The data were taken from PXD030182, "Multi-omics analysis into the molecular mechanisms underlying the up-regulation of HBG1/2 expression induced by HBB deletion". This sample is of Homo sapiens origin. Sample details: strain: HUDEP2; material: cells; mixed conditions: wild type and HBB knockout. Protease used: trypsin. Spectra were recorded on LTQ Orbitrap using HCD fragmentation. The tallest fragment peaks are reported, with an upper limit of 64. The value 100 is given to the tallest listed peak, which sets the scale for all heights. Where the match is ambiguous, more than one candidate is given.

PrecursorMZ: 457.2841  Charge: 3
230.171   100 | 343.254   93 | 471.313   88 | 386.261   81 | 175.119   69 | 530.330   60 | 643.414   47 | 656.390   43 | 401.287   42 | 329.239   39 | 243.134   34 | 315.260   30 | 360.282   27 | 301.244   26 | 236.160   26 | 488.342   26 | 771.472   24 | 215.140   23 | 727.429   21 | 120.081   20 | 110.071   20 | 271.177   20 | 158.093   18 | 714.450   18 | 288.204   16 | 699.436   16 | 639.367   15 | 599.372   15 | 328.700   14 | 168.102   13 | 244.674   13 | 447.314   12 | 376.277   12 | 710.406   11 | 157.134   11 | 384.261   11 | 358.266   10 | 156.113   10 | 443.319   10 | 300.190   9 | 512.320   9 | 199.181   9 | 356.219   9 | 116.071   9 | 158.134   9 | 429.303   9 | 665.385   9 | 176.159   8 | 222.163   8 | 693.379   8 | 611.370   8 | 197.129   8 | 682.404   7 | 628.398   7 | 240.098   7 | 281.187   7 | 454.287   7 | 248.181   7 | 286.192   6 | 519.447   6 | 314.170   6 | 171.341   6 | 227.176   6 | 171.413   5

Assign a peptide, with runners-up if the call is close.
- [+229.1629]-IQQGALELLR (secure)

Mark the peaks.
158.09 -> y1-NH3; 175.12 -> y1; 199.18 -> int. LL-CO; 215.14 -> int. LE-CO; 227.18 -> int. LL; 230.17 -> whole tag; 243.13 -> int. LE; 271.18 -> y2-NH3; 288.20 -> y2; 314.17 -> int. ALE; 315.26 -> a1; 343.25 -> b1; 356.22 -> int. LEL; 384.26 -> y3-NH3; 401.29 -> y3; 443.32 -> a2; 454.29 -> b2-NH3; 471.31 -> b2; 512.32 -> y4-H2O; 530.33 -> y4; 599.37 -> b3; 628.40 -> a4; 639.37 -> b4-NH3; 643.41 -> y5; 656.39 -> b4; 699.44 -> a5; 710.41 -> b5-NH3; 714.45 -> y6; 727.43 -> b5; 771.47 -> y7

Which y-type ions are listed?
y1, y2, y3, y4, y5, y6 and y7.

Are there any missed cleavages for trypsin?
There are none.

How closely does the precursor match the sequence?
That is an error of +0.9 ppm, since the calculated m/z is 457.2837.

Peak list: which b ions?
b1, b2, b3, b4 and b5.